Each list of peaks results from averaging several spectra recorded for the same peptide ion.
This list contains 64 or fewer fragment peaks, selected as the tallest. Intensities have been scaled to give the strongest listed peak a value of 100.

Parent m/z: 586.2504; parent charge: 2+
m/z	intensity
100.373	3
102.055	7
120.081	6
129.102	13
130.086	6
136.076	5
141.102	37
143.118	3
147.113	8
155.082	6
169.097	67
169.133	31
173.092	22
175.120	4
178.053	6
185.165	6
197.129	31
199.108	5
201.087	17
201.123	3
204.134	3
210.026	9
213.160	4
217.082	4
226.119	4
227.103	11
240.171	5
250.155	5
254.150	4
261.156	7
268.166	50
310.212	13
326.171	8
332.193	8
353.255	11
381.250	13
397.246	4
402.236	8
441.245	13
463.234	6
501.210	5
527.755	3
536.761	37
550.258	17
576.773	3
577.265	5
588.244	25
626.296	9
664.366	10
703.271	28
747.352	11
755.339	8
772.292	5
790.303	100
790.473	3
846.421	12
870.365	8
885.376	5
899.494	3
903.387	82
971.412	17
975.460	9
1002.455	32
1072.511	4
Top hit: AETDEYMAGGK, 90%
Modifications: none
Calculated monoisotopic mass: 1170.4863 Da
Intensity explained: 16%
Cleavages seen: 9 of 10
Peak annotations: a2 = 173.092, b2 = 201.087, y9 = 971.412, y1-H2O = 129.102, y6 = 626.296, y8 = 870.365, y1 = 147.113, y4 = 332.193, y7 = 755.339, y3 = 261.156, imm(E) = 102.055, y5 = 463.234, y1-NH3 = 130.086, imm(Y) = 136.076, y2 = 204.134

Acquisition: Organism of origin: Escherichia coli. Fragmentation = HCD.